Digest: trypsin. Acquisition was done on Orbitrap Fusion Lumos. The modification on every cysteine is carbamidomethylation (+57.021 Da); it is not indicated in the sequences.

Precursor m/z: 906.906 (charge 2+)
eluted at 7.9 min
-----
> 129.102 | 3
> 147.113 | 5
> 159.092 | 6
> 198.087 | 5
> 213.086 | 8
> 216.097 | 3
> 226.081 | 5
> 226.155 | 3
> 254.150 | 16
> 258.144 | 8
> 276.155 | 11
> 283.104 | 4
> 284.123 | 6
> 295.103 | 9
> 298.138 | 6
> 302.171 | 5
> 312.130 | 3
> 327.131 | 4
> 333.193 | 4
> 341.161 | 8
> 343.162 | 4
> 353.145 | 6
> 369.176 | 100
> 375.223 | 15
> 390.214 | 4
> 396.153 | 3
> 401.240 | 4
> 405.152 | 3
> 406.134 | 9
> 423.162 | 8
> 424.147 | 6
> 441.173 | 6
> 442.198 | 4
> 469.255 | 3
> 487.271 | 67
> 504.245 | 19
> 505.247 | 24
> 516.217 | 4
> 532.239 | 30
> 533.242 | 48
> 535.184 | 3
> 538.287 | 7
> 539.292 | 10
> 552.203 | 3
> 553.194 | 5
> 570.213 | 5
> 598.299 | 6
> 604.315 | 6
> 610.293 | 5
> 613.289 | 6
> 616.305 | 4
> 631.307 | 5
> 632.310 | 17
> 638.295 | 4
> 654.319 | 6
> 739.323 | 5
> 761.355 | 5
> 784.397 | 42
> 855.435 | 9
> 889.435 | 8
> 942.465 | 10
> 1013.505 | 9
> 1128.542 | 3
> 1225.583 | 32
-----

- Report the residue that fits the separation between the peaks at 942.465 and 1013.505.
  The observed gap, 71.040, agrees with the residue mass of alanine (A), 71.037.

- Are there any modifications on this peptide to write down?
  No.

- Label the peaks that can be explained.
  369.176	int(APAE)
487.271	y4
784.397	y7
1225.583	y12
942.465	y9
855.435	y8
1013.505	y10
341.161	int(PGW)
298.138	int(PAE)
613.289	y12++
441.173	b5-H2O
159.092	imm(W)
284.123	int(PDA)
598.299	y5-H2O
226.081	b2-H2O
570.213	b6-H2O
147.113	y1
616.305	y5
333.193	y2
283.104	b3-H2O
638.295	int(PAEPGW)
390.214	y3
216.097	a2
469.255	y4-H2O
1128.542	y11
129.102	y1-H2O

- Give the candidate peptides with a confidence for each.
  {"ENGGTEPDASAPAEPGWK": "confident"}